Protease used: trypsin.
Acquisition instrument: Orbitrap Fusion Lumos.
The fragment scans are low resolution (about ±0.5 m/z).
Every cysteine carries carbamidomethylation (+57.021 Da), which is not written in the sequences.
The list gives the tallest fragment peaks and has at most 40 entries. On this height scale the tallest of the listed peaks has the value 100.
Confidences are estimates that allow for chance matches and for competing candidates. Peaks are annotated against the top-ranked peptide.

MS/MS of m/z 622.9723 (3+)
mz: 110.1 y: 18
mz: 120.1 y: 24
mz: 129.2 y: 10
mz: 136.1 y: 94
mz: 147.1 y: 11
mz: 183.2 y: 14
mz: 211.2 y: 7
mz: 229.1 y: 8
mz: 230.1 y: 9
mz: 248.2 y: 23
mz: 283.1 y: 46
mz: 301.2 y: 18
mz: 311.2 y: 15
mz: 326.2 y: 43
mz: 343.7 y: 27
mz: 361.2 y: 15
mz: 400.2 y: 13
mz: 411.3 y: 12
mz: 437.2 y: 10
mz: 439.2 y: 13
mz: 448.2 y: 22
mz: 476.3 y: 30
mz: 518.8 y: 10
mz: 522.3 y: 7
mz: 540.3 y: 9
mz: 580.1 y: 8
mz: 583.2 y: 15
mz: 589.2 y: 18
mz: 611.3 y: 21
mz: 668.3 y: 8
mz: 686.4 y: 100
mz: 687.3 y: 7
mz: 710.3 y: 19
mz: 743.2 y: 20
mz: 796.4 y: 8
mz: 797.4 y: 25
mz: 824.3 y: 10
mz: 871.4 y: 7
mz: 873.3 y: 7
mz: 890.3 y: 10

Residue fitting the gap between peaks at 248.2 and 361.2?
Here the gap is 113.0, a match for leucine or isoleucine (L/I) with its residue mass of 113.1.

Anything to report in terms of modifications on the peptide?
No.

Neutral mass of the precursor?
1865.895 Da, found by subtracting 1.00728 from the m/z and multiplying the difference by 3.

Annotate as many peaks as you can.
{"y1": 147.1, "y2": 248.2, "y3": 361.2, "y4": 476.3, "y5": 589.2, "y6": 686.4, "y6++": 343.7, "y9++": 522.3, "b2": 311.2, "b4": 611.3, "b5": 710.3, "b6": 824.3, "y1-H2O": 129.2, "y2-H2O": 230.1, "y6-H2O": 668.3, "a2": 283.1, "y7-H2O or a6": 796.4, "H immonium": 110.1, "F immonium": 120.1, "Y immonium": 136.1}

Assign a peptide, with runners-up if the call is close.
YFYHVNNDQPIDLTK
Conf.: high
Next best: none

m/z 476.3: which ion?
The ion at m/z 476.3 is y4, corresponding to the last 4 residues (DLTK), charge 1+.